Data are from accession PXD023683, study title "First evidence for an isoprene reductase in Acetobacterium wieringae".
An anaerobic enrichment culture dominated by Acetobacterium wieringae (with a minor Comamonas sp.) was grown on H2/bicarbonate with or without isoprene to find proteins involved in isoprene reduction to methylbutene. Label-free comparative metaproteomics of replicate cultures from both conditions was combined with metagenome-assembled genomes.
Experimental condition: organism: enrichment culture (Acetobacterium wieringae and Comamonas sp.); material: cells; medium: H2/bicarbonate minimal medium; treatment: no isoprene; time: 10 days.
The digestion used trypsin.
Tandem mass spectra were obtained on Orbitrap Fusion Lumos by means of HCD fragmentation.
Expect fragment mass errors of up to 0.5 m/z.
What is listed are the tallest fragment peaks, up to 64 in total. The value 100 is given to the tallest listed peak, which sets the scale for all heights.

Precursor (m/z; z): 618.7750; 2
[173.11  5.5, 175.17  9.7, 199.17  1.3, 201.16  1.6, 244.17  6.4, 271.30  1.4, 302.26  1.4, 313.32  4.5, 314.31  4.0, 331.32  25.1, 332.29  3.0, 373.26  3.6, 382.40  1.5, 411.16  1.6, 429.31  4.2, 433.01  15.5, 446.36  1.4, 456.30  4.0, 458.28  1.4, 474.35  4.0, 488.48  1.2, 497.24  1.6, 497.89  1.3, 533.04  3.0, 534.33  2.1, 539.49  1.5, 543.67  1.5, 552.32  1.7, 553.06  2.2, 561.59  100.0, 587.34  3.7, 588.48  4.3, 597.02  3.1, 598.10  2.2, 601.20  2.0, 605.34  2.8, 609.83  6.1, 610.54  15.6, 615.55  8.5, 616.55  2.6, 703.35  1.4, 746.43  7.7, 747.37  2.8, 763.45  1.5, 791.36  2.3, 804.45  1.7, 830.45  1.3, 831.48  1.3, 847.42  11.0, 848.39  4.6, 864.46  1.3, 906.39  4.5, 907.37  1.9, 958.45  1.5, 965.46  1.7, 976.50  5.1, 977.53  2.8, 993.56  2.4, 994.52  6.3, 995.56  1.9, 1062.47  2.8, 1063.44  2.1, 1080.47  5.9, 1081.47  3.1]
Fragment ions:
b2: 173.11
y1: 175.17
b3: 244.17
y2-18: 313.32
y2: 331.32
b4: 373.26
y3-17: 429.31
y6(2+): 433.01
y3: 446.36
b5-18: 456.30
b5: 474.35
y8(2+): 533.04
y9(2+): 561.59
b6-18: 587.34
b6: 605.34
precursor-18(2+): 609.83
precursor-17(2+): 610.54
y5-17: 746.43
y5-17 isotope: 747.37
b7: 791.36
y6-17: 847.42
y6-17 isotope: 848.39
b8: 906.39
b8 isotope: 907.37
y7-17: 976.50
y7-17 isotope: 977.53
y7: 993.56
b9: 1062.47
b9 isotope: 1063.44
Putative peptide: DGAETMWDRR [0.99]
PTMs: none | Formula: C50H77N17O18S | Calculated mass: 1235.5353 Da | Precursor mass error: +0.1 ppm | Explained intensity: 76% | Cleavages seen: 9 of 9 | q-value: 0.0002 | Residues whose order the peaks leave open: none